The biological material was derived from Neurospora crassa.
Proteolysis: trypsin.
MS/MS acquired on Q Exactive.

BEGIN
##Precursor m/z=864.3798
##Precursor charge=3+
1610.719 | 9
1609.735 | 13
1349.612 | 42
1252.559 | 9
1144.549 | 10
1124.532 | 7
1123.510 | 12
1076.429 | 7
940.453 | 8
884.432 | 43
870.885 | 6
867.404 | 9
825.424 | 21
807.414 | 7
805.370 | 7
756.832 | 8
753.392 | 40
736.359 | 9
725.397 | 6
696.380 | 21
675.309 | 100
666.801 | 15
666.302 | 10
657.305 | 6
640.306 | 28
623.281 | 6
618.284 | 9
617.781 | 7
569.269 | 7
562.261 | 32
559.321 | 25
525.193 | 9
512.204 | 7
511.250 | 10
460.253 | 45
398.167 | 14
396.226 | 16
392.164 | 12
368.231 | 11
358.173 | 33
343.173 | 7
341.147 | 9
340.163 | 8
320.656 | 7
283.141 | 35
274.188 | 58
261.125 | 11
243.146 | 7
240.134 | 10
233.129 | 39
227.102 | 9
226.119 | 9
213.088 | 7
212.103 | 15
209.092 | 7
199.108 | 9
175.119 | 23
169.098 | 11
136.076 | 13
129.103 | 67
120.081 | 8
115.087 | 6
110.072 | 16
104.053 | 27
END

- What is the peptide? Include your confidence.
  KNDPNAIMPYPES[Phospho]NDEHVGEVR - 0.99

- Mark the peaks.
  y1+ = 175.12, y2+ = 274.19, y4+ = 460.25, y5+ = 559.32, y6+ = 696.38, y7+ = 825.42, y8+ = 940.45, b2+ = 243.15, b3+ = 358.17, b5+ = 569.27, b6+ = 640.31, b6++ = 320.66, b7+ = 753.39, b8+ = 884.43, b10+ = 1144.55, y7-H2O+ = 807.41, y10-H3PO4+ = 1123.51, y10-H3PO4++ = 562.26, y11-H3PO4+ = 1252.56, y12-H3PO4+ = 1349.61, y12-H3PO4++ = 675.31, y14-H3PO4+ = 1609.74, y14-H3PO4++ = 805.37, y15-H3PO4++ = 870.89, b2-NH3+ = 226.12, b3-H2O+ = 340.16, b3-NH3+ = 341.15, b6-NH3+ = 623.28, b7-NH3+ = 736.36, b8-NH3+ = 867.40, a7+ = 725.40, internal-PE-CO = 199.11, internal-PE-H2O = 209.09, internal-PN = 212.10, internal-DP = 213.09, internal-PE = 227.10, internal-PY-CO = 233.13, internal-PY = 261.13, internal-PNA = 283.14, internal-MPY = 392.16, internal-PNAI = 396.23, internal-DPNA = 398.17, immonium M = 104.05, immonium H = 110.07, immonium Y = 136.08

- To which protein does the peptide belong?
  N amino acid transport system protein (mtr, P38680), residues 9 to 30.

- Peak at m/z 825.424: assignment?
  What appears at m/z 825.424 is y7+, namely the last 7 residues (EHVGEVR), charge 1+.